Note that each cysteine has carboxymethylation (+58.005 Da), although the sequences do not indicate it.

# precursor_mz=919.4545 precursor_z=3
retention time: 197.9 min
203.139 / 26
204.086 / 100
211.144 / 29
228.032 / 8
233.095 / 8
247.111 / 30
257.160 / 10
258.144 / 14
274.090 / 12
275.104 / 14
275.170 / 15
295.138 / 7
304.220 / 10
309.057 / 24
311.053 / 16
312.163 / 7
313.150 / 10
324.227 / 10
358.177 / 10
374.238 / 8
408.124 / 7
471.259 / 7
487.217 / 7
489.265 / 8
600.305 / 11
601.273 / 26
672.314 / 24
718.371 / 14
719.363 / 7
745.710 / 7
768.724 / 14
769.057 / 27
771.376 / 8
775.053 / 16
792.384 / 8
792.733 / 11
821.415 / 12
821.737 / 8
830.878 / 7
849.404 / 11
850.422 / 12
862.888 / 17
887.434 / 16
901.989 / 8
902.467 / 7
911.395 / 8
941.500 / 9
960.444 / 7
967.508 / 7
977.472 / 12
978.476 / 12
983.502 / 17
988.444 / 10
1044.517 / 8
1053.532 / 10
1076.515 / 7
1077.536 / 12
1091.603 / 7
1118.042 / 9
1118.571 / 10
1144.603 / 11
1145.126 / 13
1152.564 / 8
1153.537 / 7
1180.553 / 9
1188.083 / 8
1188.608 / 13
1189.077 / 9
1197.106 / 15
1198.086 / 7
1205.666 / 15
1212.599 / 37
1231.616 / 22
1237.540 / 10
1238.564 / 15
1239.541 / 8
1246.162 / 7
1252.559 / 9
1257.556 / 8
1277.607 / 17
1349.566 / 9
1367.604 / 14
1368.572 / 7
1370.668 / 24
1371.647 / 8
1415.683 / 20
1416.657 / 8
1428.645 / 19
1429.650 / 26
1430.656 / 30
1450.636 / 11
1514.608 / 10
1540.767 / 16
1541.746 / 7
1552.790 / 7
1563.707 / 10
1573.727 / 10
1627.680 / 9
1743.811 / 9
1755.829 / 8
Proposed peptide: NSKPVHTTILNPHIHLMGDESACIA (prob. 0.85)
Chemical formula: C118H190N34O38S2
Theoretical neutral mass: 2755.3422 Da
Mass error: -0.2 ppm
Intensity explained: 13%
Cleavage: one end was not made by the enzyme
Stretches of unproven order: N1-L10, P12-L16, G18-D19, S21-A22, I24-A25
Identified fragments: y2 = 203.14; b3-H2O = 312.16; b3-NH3 = 313.15; b16 2+ = 901.99; b17 2+ = 967.51; y18-NH3 2+ = 988.44; b19-H2O 2+ = 1044.52; b19 2+ = 1053.53; b10 = 1091.60; b20 2+ = 1118.04; b21-H2O 2+ = 1152.56; b22-H2O 2+ = 1188.08; b22-NH3 2+ = 1188.61; b22 2+ = 1197.11; b11 = 1205.67; b23 2+ = 1277.61

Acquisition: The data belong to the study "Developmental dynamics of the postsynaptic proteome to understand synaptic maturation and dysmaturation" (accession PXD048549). Organisms in this study: Callithrix jacchus and Mus musculus. Conditions of this sample: health: normal; time: adult; extract: postsynaptic density fraction. Digest: trypsin. Acquisition: HCD on Q Exactive HF-X.